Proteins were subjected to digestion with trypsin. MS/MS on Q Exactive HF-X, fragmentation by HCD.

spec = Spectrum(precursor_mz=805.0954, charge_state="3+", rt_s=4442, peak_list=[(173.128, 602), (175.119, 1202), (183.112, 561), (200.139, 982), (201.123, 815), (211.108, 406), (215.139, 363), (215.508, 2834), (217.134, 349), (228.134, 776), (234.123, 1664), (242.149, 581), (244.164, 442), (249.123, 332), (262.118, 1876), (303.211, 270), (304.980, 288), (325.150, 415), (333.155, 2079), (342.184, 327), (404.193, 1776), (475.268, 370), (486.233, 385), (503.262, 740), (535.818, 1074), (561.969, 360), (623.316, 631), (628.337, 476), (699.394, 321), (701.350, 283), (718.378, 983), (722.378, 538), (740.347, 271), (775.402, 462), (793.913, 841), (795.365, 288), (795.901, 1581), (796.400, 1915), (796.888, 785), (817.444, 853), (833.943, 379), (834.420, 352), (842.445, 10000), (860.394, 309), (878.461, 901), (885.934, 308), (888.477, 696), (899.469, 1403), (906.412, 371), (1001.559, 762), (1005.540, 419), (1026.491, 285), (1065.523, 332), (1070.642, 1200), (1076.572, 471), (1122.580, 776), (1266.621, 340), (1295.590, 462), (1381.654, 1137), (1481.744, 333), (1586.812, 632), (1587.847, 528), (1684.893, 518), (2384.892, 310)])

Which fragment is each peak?
175.119: y1 +R | 303.211: y2 +K | 718.378: y6 | 817.444: y7 +V | 888.477: y8 +A | 1001.559: y9 +L | 1586.812: y14 | 793.913: y14^2 | 842.445: y15^2 +P | 899.469: y16^2 +N | 1005.540: y18^2 +VI | 1076.572: y20^2 +AA | 262.118: b2 +NF | 333.155: b3 +A | 404.193: b4 +A | 503.262: b5 +V | 701.350: y6-NH3 | 833.943: y15-NH3^2 | 486.233: b5-NH3 | 1122.580: b11-NH3 | 234.123: a2 | 200.139: internal IN-CO | 228.134: internal IN | 242.149: internal AAV

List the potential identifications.
NFAAVINPPQSC(cam)ILAVGQTEKR (confidence 99%)

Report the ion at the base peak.
For m/z 842.445, the assignment is y15^2: the last 15 residues (PPQSCILAVGQTEKR), charge 2+.

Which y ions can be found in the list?
y1, y2, y6, y7, y8, y9, y14, y15, y16, y18 and y20.